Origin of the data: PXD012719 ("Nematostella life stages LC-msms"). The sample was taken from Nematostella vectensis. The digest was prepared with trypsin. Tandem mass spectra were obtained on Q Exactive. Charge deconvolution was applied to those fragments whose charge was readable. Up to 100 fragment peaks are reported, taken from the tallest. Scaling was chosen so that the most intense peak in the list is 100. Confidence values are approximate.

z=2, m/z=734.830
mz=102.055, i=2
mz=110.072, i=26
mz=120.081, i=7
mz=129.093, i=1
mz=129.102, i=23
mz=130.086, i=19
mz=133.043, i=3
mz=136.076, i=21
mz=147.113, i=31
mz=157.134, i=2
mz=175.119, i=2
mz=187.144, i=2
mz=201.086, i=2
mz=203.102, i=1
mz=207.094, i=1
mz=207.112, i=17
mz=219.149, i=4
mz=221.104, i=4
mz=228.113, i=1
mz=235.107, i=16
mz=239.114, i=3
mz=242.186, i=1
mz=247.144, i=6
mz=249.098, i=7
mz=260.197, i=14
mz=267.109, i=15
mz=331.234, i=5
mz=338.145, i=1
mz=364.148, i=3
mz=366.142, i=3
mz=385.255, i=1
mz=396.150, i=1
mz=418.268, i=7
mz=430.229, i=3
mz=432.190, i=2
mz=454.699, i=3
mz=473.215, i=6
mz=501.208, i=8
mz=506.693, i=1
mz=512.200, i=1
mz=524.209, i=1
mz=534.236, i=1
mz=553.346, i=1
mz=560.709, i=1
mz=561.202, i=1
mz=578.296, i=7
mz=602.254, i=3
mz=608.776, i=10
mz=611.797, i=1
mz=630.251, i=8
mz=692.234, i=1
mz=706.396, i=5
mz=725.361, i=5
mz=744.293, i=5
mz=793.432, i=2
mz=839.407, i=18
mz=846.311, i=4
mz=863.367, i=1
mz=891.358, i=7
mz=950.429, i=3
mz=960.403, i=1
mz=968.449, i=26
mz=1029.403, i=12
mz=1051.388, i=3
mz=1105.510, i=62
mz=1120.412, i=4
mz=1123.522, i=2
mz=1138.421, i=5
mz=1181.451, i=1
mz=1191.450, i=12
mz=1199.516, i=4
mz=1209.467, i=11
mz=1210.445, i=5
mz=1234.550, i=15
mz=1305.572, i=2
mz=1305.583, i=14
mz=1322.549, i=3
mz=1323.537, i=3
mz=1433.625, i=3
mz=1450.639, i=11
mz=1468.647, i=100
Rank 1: YAEHENFC(cam)SAIK
How sure: 0.99
Calculated monoisotopic mass: 1467.6453 Da; Explained intensity: 85%; Backbone bonds with an ion: 11 of 11; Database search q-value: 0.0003; Protein: Myotrophin (NEMVEDRAFT_v1g236771, A7RZ60); Position in protein: 8-19; Neutral mass: 1467.645 Da; Order taken from the database: none
Annotated peaks: y1 at 147.113 | y2 at 260.197 | y3 at 331.234 | y4 at 418.268 | y5 at 578.296 | y6 at 725.361 | y7 at 839.407 | y8 at 968.449 | y9 at 1105.510 | y10 at 1234.550 | y11 at 1305.583 | b2 at 235.107 | b3 at 364.148 | b4 at 501.208 | b5 at 630.251 | b6 at 744.293 | b7 at 891.358 | b8 at 1051.388 | b9 at 1138.421 | b10 at 1209.467 | b11 at 1322.549 | y1-18 at 129.102 | y1-17 at 130.086 | y2-18 at 242.186 | y8-18 at 950.429 | y10-18^2 at 608.776 | b9-18 at 1120.412 | b9-18^2 at 560.709 | b9-17^2 at 561.202 | b10-18 at 1191.450 | a2 at 207.112 | a4 at 473.215 | a5 at 602.254 | a7 at 863.367 | precursor at 1468.647 | internal AE at 201.086 | internal EH-28 at 239.114 | internal EH-18 at 249.098 | internal EH at 267.109 | internal AEH at 338.145 | internal EHE at 396.150 | internal C(cam)SAI at 432.190 | immonium E at 102.055 | immonium H at 110.072 | immonium F at 120.081 | immonium C(cam) at 133.043 | immonium Y at 136.076